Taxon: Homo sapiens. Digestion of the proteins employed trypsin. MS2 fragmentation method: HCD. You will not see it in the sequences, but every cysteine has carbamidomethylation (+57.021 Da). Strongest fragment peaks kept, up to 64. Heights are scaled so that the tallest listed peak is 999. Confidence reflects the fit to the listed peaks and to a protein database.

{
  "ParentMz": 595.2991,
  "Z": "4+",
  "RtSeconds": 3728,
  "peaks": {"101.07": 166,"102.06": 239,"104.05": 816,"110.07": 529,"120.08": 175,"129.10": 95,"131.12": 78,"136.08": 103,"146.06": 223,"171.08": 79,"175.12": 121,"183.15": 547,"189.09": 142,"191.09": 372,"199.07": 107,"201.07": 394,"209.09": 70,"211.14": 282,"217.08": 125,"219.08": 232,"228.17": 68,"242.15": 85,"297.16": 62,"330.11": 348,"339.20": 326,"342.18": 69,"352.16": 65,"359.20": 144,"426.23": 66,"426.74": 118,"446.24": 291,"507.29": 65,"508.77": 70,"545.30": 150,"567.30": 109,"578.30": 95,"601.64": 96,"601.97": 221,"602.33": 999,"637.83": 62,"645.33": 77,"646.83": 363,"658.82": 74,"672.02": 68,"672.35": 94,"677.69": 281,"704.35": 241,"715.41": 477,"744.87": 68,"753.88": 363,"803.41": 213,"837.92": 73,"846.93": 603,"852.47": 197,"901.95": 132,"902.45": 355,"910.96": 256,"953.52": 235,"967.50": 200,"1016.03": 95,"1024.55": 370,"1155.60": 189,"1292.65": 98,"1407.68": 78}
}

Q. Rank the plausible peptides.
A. MSEPLQSVVDHMATHLGVSPSR (99%)

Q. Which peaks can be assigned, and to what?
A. y1 175.12 | y3 359.20 | y4 446.24 | y5 545.30 | y6 602.33 | y7 715.41 | y8 852.47 | y8^2 426.74 | y9 953.52 | y10 1024.55 | y11 1155.60 | y11^2 578.30 | y12 1292.65 | y12^2 646.83 | y13 1407.68 | y13^2 704.35 | y14^2 753.88 | y15^2 803.41 | y16^2 846.93 | y17^2 910.96 | y18^2 967.50 | y18^3 645.33 | y19^2 1016.03 | y19^3 677.69 | b2 219.08 | y3-NH3 342.18 | y12-H2O^2 637.83 | y14-H2O^2 744.87 | y16-H2O^2 837.92 | y17-H2O^2 901.95 | y17-NH3^2 902.45 | b2-H2O 201.07 | b3-H2O 330.11 | a2 191.09 | internal-PL-CO 183.15 | internal-SE-CO 189.09 | internal-SE-H2O 199.07 | internal-PL 211.14 | internal-SE 217.08 | internal-LQ 242.15 | internal-PLQ 339.20 | internal-VDH 352.16 | internal-PLQS 426.23 | imm Q 101.07 | imm E 102.06 | imm M 104.05 | imm H 110.07

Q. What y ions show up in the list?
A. y1, y3, y4, y5, y6, y7, y8, y9, y10, y11, y12, y13, y14, y15, y16, y17, y18 and y19.

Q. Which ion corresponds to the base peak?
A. You are looking at y6 at m/z 602.33, which corresponds to the last 6 residues (GVSPSR), charge 1+.